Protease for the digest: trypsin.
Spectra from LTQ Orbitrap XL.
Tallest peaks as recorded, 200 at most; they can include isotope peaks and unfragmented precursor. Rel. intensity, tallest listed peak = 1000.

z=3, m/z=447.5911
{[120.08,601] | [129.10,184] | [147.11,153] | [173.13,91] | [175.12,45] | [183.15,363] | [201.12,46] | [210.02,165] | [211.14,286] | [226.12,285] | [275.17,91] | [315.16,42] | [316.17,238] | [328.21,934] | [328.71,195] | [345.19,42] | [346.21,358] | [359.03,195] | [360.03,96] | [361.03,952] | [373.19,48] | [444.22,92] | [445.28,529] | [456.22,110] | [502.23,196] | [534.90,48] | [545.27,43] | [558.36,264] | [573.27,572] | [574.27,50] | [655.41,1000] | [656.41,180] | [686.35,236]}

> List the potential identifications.
#1 APGAFEIPLVAQK (very strong, 99%)

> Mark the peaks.
- 147.11: y1
- 275.17: y2
- 346.21: y3
- 445.28: y4
- 558.36: y5
- 655.41: y6
- 328.21: y6^2+
- 226.12: b3
- 444.22: b5
- 573.27: b6
- 686.35: b7
- 129.10: y1-H2O
- 545.27: a6
- 183.15: internal-IP-CO
- 211.14: internal-IP
- 373.19: internal-PGAF
- 502.23: internal-PGAFE
- 120.08: Imm-F
- 328.71: y6^2+ isotope
- 574.27: b6 isotope
- 656.41: y6 isotope

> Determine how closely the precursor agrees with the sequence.
From the calculated m/z, 447.5906, an error of +1.1 ppm follows.